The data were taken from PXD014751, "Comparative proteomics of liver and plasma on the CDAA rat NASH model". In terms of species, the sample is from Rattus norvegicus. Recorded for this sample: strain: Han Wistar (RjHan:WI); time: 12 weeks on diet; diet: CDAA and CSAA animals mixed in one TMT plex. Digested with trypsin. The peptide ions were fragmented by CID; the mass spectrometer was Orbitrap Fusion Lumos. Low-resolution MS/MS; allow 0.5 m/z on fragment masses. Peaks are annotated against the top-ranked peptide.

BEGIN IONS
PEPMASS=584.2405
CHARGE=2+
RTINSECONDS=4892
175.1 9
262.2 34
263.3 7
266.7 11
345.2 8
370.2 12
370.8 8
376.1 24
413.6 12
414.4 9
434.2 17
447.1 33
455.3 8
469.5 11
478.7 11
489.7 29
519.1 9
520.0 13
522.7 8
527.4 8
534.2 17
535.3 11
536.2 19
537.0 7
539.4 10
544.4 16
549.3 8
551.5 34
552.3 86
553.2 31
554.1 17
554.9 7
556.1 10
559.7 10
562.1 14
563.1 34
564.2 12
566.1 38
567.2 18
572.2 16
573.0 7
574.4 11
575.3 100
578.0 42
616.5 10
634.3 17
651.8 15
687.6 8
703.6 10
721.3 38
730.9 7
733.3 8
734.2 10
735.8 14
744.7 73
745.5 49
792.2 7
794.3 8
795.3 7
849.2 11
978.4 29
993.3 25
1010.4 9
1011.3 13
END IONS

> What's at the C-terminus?
Arginine (R).

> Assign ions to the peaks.
175.1 is y1+ +R; 434.2 is y3+ +C(+57.02)V; 563.1 is y4+ +E; 634.3 is y5+ +A; 721.3 is y6+ +S; 792.2 is y7+ +A; 849.2 is y8+ +G; 978.4 is y9+ +E; 489.7 is y9++; 376.1 is b3+ +(+42.01)-M(+15.99)EG; 447.1 is b4+ +A; 534.2 is b5+ +S; 734.2 is b7+ +AE; 993.3 is b9+ +C(+57.02)V; 575.3 is parent-H2O++; 564.2 is y4+ iso1

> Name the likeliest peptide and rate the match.
(+42.01)-M(+15.99)EGASAEC(+57.02)VR
ID confidence: near certain

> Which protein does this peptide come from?
Serine dehydratase-like (Sdsl, A0A6N3IN21), residues 1 to 10.